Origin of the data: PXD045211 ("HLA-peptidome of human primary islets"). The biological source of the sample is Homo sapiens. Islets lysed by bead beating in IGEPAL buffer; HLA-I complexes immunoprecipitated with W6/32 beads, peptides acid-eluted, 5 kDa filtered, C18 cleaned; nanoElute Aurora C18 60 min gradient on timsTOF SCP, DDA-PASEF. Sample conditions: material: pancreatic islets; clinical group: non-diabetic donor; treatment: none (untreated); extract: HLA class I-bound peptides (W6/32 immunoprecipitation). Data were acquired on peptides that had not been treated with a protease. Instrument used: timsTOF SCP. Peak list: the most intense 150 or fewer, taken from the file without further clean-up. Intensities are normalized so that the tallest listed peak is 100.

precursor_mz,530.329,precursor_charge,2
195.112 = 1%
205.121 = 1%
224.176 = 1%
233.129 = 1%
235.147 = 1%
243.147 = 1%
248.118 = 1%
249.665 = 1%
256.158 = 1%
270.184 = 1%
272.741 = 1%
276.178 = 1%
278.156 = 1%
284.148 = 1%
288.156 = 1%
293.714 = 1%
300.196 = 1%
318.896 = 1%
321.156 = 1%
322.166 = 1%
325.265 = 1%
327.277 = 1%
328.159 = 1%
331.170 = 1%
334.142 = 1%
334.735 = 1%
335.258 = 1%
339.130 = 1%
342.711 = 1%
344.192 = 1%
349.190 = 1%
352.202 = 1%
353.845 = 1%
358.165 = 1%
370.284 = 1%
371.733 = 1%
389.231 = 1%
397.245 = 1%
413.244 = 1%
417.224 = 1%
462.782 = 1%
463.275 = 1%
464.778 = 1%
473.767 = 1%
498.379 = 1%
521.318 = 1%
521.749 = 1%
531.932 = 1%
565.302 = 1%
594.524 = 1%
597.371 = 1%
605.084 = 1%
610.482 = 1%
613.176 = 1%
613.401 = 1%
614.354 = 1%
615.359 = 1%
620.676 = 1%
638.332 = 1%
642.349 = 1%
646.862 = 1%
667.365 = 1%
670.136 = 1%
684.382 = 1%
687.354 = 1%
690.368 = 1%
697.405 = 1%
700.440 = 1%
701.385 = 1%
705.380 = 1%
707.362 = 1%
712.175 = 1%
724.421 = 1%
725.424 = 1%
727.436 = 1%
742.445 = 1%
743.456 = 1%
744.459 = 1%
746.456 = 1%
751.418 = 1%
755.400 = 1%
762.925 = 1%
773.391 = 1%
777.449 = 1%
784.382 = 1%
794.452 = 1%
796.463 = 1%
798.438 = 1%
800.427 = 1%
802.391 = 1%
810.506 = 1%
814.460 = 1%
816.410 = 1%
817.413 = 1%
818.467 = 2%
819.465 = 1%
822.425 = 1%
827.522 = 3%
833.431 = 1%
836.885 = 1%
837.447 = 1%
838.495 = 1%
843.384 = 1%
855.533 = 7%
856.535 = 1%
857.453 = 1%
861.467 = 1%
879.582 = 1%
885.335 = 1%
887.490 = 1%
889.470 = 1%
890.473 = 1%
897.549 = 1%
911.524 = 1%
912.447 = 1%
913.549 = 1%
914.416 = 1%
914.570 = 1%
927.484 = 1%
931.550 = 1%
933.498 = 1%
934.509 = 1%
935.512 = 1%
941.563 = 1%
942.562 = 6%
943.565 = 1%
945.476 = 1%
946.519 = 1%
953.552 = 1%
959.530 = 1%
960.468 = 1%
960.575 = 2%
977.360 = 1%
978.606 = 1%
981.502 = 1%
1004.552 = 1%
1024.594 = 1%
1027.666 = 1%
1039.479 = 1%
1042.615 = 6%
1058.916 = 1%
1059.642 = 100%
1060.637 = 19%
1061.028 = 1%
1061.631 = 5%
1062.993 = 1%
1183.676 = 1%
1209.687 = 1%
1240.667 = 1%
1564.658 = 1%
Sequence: KLKKDEISV (secure, 98%)
Modified residues: none
Theoretical neutral mass: 1058.6336 Da
Matched intensity: 81%
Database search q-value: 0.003
Taxon: Homo sapiens
Measured neutral mass: 1058.643 Da
Order taken from the database: none
Peak labels: 1059.64 is precursor, 1060.64 is precursor isotope, 855.53 is b7, 942.56 is b8, 1061.63 is precursor 2nd isotope, 818.47 is y7, 931.55 is y8, 521.32 is precursor-H2O++, 463.28 is b8-NH3++, 914.57 is a8, 742.45 is b6, 838.50 is b7-NH3, 690.37 is y6, 462.78 is b8-H2O++, 498.38 is b4, 370.28 is b3, 819.47 is y7 isotope, 856.54 is b7 isotope, 943.57 is b8 isotope, 743.46 is b6 isotope, 613.40 is b5, 744.46 is b6 2nd isotope, 913.55 is y8-H2O, 371.73 is b6++, 205.12 is y2, 300.20 is y3-H2O, 224.18 is b2-H2O